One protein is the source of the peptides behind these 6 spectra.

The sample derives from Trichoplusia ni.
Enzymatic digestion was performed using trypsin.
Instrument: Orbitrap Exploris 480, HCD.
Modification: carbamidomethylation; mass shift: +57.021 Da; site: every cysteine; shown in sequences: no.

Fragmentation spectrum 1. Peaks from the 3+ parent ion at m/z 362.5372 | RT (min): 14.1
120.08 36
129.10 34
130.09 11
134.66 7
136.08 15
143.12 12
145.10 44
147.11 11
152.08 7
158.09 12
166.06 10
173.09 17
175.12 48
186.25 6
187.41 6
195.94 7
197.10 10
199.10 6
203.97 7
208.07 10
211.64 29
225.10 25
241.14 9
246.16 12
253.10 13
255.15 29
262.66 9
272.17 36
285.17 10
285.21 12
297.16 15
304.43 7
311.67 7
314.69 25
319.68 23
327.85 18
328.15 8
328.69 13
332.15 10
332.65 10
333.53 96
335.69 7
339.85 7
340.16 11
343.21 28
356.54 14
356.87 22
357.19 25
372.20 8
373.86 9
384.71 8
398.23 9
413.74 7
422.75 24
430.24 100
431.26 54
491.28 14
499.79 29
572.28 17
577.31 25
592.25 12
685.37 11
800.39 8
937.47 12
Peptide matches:
1) SHRKFSAPR (99%)
Ion assignments: 120.08 imm. F | 158.09 y1-NH3 | 175.12 y1 | 197.10 a2 | 225.10 b2 | 255.15 b4 2+ | 272.17 y2 | 285.21 internal-RK | 319.68 b5-H2O 2+ | 328.69 b5 2+ | 333.53 y8 3+ | 343.21 y3 | 356.54 parent-H2O 3+ | 356.87 parent-NH3 3+ | 372.20 b6 2+ | 422.75 y7-NH3 2+ | 430.24 y4 | 431.26 y7 2+ | 499.79 y8 2+ | 577.31 y5

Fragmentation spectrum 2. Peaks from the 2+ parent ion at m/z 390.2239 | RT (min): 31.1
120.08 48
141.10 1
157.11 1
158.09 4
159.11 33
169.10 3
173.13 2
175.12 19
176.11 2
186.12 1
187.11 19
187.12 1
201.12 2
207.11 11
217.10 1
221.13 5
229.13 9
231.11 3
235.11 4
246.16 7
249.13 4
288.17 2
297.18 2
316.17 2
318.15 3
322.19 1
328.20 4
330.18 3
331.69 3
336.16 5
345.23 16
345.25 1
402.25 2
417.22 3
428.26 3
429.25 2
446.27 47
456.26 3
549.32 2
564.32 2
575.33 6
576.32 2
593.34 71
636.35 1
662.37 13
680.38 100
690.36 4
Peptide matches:
1) VSFTVAR (99%)
Ion assignments: 120.08 imm. F | 157.11 y1-H2O | 158.09 y1-NH3 | 159.11 a2 | 169.10 b2-H2O | 173.13 internal-TV-CO | 175.12 y1 | 187.11 b2 | 201.12 internal-TV | 207.11 internal-SF-CO | 217.10 internal-SF-H2O | 221.13 internal-FT-CO | 229.13 y2-NH3 | 231.11 internal-FT-H2O | 235.11 internal-SF | 246.16 y2 | 249.13 internal-FT | 288.17 y5-H2O 2+ | 297.18 y5 2+ | 316.17 b3-H2O | 318.15 internal-SFT-H2O | 328.20 y3-NH3 | 331.69 y6-H2O 2+ | 336.16 internal-SFT | 345.23 y3 | 417.22 b4-H2O | 428.26 y4-H2O | 429.25 y4-NH3 | 446.27 y4 | 575.33 y5-H2O | 576.32 y5-NH3 | 593.34 y5 | 662.37 y6-H2O | 680.38 y6

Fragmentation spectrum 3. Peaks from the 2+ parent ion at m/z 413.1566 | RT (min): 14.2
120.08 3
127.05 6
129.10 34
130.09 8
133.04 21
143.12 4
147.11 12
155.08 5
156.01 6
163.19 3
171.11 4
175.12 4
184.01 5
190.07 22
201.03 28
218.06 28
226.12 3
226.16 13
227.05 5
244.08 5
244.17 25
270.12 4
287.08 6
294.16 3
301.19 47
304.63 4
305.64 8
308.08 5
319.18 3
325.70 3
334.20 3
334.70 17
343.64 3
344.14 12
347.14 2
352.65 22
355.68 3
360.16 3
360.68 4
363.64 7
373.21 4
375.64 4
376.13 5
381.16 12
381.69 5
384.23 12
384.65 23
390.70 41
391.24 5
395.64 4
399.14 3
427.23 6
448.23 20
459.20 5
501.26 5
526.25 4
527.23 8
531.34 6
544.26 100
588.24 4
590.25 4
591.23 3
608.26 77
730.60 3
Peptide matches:
1) GCCM(+15.99)GPK (99%)
Ion assignments: 129.10 y1-H2O | 130.09 y1-NH3 | 133.04 imm. C(cam) | 147.11 y1 | 190.07 a2 | 218.06 b2 | 226.16 y2-H2O | 244.17 y2 | 301.19 y3 | 304.63 y5 2+ | 352.65 y6-CH4SO 2+ | 376.13 y6-NH3 2+ | 381.16 parent-CH4SO 2+ | 384.23 y4-CH4SO | 384.65 y6 2+ | 448.23 y4 | 544.26 y5-CH4SO | 591.23 y5-NH3 | 608.26 y5

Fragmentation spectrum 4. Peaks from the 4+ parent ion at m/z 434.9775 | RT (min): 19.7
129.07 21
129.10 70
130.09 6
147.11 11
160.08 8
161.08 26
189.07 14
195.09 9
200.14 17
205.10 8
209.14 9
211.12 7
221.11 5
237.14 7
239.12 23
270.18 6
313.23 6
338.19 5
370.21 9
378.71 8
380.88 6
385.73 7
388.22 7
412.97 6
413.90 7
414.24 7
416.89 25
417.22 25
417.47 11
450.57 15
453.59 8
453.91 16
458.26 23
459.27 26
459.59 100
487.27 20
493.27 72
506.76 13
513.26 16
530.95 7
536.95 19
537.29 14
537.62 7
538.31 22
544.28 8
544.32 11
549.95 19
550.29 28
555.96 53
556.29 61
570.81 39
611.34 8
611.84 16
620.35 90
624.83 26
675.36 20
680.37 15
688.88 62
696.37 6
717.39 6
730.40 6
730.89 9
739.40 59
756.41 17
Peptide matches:
1) AGMTHVVREPDRPGSK (99%)
Ion assignments: 129.07 b2 | 129.10 y1-H2O | 130.09 y1-NH3 | 147.11 y1 | 161.08 internal-GM-CO | 189.07 internal-GM | 209.14 internal-HV-CO | 211.12 internal-TH-CO | 221.11 internal-TH-H2O | 237.14 internal-HV | 239.12 internal-TH | 338.19 internal-THV | 370.21 y13 4+ | 378.71 y7 2+ | 380.88 y10 3+ | 388.22 y4 | 413.90 y11 3+ | 414.24 y11 3+ isotope | 417.22 y15 4+ | 417.47 y15 4+ isotope | 450.57 b12 3+ | 459.59 y12 3+ | 493.27 y13 3+ | 536.95 y14 3+ | 544.32 y5 | 555.96 y15 3+ | 556.29 y15 3+ isotope | 570.81 y10 2+ | 611.34 y11-H2O 2+ | 611.84 y11-NH3 2+ | 620.35 y11 2+ | 680.37 y12-NH3 2+ | 688.88 y12 2+ | 730.40 y13-H2O 2+ | 730.89 y13-NH3 2+ | 739.40 y13 2+ | 756.41 y7

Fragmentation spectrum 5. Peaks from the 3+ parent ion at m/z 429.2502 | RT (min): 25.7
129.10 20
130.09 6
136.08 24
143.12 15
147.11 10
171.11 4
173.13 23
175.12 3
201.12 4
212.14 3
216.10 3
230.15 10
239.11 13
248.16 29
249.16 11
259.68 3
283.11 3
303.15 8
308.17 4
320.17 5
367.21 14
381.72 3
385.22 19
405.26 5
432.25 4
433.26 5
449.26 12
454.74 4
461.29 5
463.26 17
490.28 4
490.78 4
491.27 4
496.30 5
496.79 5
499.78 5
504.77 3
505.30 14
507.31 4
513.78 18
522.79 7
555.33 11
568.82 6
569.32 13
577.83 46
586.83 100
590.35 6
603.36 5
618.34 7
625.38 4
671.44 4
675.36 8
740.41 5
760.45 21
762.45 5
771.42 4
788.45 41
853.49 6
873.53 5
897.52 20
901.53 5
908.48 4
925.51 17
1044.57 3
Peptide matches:
1) IYRIGQGIHTK (99%)
Ion assignments: 129.10 y1-H2O | 130.09 y1-NH3 | 136.08 imm. Y | 143.12 internal-IG-CO | 147.11 y1 | 171.11 internal-IG | 230.15 y2-H2O | 239.11 internal-HT | 248.16 y2 | 249.16 a2 | 308.17 internal-GIH | 320.17 internal-YR | 367.21 y3-H2O | 385.22 y3 | 405.26 a3 | 433.26 b3 | 490.28 internal-YRIG | 496.30 y9-H2O 2+ | 496.79 y9-NH3 2+ | 505.30 y9 2+ | 555.33 y5 | 577.83 y10-H2O 2+ | 586.83 y10 2+ | 603.36 b5 | 740.41 y7 | 760.45 a7 | 771.42 b7-NH3 | 788.45 b7 | 853.49 y8 | 873.53 a8 | 901.53 b8

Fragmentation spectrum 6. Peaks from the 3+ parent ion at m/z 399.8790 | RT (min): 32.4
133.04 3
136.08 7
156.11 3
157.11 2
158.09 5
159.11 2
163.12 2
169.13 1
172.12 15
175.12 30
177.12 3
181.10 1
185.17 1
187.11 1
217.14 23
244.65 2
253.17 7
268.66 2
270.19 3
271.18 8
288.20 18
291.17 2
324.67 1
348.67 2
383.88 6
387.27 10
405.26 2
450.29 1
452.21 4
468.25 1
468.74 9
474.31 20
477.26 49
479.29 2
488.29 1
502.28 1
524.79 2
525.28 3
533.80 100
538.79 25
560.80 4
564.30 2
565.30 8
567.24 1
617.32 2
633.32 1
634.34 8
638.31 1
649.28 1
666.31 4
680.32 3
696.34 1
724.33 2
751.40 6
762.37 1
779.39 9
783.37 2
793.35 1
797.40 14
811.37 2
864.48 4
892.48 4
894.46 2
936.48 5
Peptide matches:
1) MIRYCSVIR (99%)
Ion assignments: 133.04 imm. C(cam) | 136.08 imm. Y | 157.11 y1-H2O | 158.09 y1-NH3 | 159.11 internal-SV-CO | 175.12 y1 | 187.11 internal-SV | 217.14 a2 | 270.19 y2-H2O | 271.18 y2-NH3 | 288.20 y2 | 387.27 y3 | 468.25 y7-H2O 2+ | 468.74 y7-NH3 2+ | 474.31 y4 | 477.26 y7 2+ | 524.79 y8-H2O 2+ | 525.28 y8-NH3 2+ | 533.80 y8 2+ | 564.30 b4 | 567.24 internal-RYCS | 617.32 y5-NH3 | 634.34 y5 | 696.34 a5 | 724.33 b5 | 779.39 y6-H2O | 783.37 a6 | 793.35 b6-H2O | 797.40 y6 | 811.37 b6 | 936.48 y7-NH3

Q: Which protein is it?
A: 60S ribosomal protein L3 (LOC113506956, A0A7E5WYP5).

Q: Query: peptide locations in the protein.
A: SHRKFSAPR (2-10), AGMTHVVREPDRPGSK (51-66), MIRYCSVIR (153-161), VSFTVAR (262-268), IYRIGQGIHTK (284-294), GCCMGPK (335-341).

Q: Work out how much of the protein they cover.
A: Covered residues: 59/414 (14%).